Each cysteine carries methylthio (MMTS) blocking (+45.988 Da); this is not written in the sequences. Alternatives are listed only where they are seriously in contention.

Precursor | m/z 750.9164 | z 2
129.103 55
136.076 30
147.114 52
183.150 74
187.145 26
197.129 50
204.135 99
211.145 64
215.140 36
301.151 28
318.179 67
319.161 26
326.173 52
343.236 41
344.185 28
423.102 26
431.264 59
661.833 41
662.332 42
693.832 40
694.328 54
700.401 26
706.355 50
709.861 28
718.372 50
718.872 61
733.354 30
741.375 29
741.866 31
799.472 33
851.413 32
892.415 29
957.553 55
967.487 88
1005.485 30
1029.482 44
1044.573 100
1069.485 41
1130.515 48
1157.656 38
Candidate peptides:
- TLENQLLEDAVKK	65%
Interpreted peaks: y1-H2O+ (129.103), y1+ (147.114), a2+ (187.145), b2-H2O+ (197.129), b2+ (215.140), b3-H2O+ (326.173), b3+ (344.185), y12++ (700.401), y10+ (1157.656)

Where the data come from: The origin of the sample is Saccharomyces cerevisiae. Sample details: material: mitochondria; method: Orbitrap Exploris 480, DDA positive mode. The protease used was trypsin.